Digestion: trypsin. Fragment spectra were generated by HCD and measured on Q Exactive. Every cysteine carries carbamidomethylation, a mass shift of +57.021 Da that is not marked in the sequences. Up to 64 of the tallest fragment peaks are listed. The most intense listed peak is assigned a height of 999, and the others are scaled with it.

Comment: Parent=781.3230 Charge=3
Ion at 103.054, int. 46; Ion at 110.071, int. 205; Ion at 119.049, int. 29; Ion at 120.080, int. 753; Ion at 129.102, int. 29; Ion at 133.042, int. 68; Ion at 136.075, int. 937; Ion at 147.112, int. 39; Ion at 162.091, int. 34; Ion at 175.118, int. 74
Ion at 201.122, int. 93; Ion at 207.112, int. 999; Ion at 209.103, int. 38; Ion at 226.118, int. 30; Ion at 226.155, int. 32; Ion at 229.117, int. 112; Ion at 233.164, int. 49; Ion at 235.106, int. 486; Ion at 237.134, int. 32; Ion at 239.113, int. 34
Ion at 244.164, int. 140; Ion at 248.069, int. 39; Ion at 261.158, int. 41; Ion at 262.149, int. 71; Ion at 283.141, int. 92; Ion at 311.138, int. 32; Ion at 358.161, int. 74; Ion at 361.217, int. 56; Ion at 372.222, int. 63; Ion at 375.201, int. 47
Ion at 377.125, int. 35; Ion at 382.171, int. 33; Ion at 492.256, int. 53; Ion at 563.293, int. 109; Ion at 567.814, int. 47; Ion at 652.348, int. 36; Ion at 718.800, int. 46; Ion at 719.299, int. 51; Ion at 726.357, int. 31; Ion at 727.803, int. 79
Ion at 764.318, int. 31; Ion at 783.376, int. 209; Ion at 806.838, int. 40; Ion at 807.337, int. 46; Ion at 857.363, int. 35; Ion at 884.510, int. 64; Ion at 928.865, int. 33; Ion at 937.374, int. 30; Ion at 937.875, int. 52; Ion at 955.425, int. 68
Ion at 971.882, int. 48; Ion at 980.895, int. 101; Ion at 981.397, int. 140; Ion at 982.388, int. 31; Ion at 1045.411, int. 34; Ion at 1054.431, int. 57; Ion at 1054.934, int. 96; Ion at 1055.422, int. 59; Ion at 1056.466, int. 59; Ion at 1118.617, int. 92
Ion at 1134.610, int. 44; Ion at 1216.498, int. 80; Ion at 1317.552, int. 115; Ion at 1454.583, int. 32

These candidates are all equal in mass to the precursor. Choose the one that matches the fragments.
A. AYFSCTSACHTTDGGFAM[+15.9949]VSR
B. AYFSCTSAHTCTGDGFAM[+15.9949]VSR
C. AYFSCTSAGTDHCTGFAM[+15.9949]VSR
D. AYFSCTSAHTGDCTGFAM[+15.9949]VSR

It is B, AYFSCTSAHTCTGDGFAM[+15.9949]VSR.

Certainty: near certain
Fragment matches:
immonium H	110.071
immonium F	120.080
immonium C(cam)	133.042
immonium Y	136.075
y1	175.118
a2	207.112
internal AH	209.103
b2	235.106
internal HT	239.113
internal SC	248.069
y2	262.149
internal YF-CO	283.141
internal YF	311.138
y3	361.217
b3	382.171
y13-H2O++	718.800
y13-NH3++	719.299
y6	726.357
y13++	727.803
y7	783.376
y15++	806.838
y15++ iso1	807.337
y16++	857.363
y17-NH3++	928.865
y17++	937.374
y17++ iso1	937.875
y9	955.425
y18-H2O++	971.882
y18++	980.895
y18++ iso1	981.397
y19-H2O++	1045.411
y19++	1054.431
y19++ iso1	1054.934
y10	1056.466
y11	1216.498
y12	1317.552
y13	1454.583